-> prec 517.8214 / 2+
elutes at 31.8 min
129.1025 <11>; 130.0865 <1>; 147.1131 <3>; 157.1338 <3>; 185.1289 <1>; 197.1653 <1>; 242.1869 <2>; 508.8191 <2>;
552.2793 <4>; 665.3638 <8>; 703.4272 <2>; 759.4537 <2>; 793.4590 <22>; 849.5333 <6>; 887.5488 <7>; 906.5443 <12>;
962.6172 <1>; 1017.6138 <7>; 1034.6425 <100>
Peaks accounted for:
1034.6425 → parent
793.4590 → y8
906.5443 → y9
129.1025 → y1-H2O
665.3638 → y7
552.2793 → y6
147.1131 → y1
508.8191 → parent-H2O^2
242.1869 → b2
130.0865 → y1-NH3
Proposed sequence: KIKLGGFGSK
Certainty: fairly high
Modified residues: none
Chemical formula: C48H83N13O12
Protein match: Chromodomain-helicase-DNA-binding protein 4 (CHD4, Q14839)
Location: 295-304
Stretches of unproven order: G5-S9
Likely co-fragmented peptide: ALASRFLKK (2+, m/z 517.33): b2 185.1289, b7 759.4537, y7 849.5333, b8 887.5488, y8 962.6172

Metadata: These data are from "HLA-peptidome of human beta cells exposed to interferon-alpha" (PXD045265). Sample source (organism): Homo sapiens. Immunopeptidomics of the human ECN90 beta-cell line, resting or exposed to interferon-alpha, to see how the cytokine changes the HLA class I peptide repertoire. Only interferon-alpha-treated runs are present in this subset, with biological replicates split into odd and even HPLC fractions. The sample: strain: ECN90 beta-cell line; material: pancreatic beta cells; treatment: interferon-alpha; fraction: odd HPLC fractions pool. Enzyme field: none; sample not digested. Tandem mass spectra were obtained on Q Exactive HF.